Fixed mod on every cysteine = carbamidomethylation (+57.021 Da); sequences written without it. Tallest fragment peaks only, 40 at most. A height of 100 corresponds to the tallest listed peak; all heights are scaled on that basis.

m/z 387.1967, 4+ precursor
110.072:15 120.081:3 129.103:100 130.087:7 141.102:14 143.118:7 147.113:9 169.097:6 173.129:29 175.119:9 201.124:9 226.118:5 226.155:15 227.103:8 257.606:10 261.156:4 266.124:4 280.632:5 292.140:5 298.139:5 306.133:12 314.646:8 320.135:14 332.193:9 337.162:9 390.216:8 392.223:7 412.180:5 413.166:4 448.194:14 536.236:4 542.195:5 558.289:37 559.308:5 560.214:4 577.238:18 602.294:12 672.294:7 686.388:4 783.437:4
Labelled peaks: 147.113 y1 +K, 261.156 y2 +N, 332.193 y3 +A, 558.289 y5 +PE, 686.388 y6 +K, 783.437 y7 +P, 392.223 y7(2+), 129.103 y1-H2O, 130.087 y1-NH3, 320.135 b3-H2O, 448.194 b4-H2O, 577.238 b5-H2O, 298.139 int(EPA), 337.162 int(AHQ), 412.180 int(PEAN), 110.072 imm H
Candidates:
- EAHQEPAPKPEANK (0.90)
Monoisotopic mass: 1544.7583 Da; Precursor mass error: -0.4 ppm; Intensity explained: 57%; Cleavages seen: 6 of 13; From protein: Proline rich transmembrane protein 2 (PRRT2, A0ABI7ZEH9); Residues: 130-143; Taxon: Felis catus; Observed mass: 1544.758 Da

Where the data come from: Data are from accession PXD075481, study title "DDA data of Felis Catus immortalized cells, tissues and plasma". Species sampled: Felis catus. Sample conditions: material: brain tissue; health: healthy. The enzyme used for digestion was trypsin. Measured on Q Exactive HF (HCD).